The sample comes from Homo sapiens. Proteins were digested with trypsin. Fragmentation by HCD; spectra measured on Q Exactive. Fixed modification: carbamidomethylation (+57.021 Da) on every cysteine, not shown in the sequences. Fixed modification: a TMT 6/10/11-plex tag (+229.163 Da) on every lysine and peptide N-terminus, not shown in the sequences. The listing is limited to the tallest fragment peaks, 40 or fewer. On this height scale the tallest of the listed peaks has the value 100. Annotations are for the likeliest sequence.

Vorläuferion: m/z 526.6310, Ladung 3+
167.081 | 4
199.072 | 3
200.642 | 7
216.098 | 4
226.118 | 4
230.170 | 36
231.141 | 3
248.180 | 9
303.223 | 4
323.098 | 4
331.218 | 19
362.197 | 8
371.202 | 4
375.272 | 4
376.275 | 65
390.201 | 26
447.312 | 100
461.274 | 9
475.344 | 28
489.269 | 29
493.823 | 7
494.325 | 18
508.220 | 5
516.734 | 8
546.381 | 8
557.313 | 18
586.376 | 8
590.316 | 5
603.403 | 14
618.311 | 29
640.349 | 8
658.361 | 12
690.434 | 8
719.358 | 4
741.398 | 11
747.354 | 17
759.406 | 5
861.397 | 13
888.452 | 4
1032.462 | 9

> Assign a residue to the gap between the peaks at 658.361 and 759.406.
The two peaks differ by 101.045; this matches threonine (T), residue mass 101.048.

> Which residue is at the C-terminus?
Lysine, i.e. K.

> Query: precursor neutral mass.
From (m/z − 1.00728) × 3 we get 1576.871 Da.

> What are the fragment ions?
376.275 = y1 | 230.170 = whole tag | 475.344 = y2 | 331.218 = b1 | 557.313 = b3 | 603.403 = y3 | 658.361 = b4 | 741.398 = b5-H2O | 586.376 = y3-NH3 | 640.349 = b4-H2O | 690.434 = y4 | 759.406 = b5 | 888.452 = b6 | 303.223 = a1

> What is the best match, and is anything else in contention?
TPETTESQVK [almost certain, 99%]

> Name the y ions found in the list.
y1, y2, y3 and y4.

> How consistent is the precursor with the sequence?
Against the calculated m/z of 526.6311, the error is -0.1 ppm.